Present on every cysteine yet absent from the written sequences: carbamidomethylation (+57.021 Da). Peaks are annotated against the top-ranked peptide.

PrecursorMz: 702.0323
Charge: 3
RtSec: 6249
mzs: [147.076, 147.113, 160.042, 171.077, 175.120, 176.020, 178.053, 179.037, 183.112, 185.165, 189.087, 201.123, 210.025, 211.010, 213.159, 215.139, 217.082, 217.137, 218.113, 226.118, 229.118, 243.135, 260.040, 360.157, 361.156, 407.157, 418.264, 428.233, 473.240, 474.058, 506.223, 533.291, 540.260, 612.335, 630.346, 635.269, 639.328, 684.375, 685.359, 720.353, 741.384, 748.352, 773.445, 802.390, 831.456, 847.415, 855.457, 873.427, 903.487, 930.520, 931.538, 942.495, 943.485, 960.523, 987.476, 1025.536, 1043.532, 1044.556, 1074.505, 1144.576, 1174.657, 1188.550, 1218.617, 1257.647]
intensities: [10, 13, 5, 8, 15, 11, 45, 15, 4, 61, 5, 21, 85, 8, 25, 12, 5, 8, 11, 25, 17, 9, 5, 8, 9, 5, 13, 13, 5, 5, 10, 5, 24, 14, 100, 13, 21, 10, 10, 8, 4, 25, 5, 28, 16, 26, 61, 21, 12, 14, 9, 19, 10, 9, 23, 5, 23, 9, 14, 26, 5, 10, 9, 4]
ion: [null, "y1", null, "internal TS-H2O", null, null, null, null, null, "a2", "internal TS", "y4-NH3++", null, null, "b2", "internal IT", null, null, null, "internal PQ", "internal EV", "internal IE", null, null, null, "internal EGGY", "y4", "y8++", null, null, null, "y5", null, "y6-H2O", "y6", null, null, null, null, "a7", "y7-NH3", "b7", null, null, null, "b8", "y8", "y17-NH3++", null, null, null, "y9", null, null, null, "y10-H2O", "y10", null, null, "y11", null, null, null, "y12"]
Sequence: VIEGGYEVITTSPQPN[Deamidated]GTIK (very high)
Molecular formula: C93H150N22O33; Calculated mass: 2103.0736 Da; Precursor mass error: +0.7 ppm; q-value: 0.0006; Stretches of unproven order: V1-I2, E3-E7, P13-Q14, G17-I19

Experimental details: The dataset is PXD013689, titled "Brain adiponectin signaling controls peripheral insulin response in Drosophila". Biological source: Drosophila melanogaster. Recorded for this sample: material: whole larvae lysate; extract: anti-Myc immunoprecipitation. For digestion, trypsin was used. Spectrometer: Q Exactive.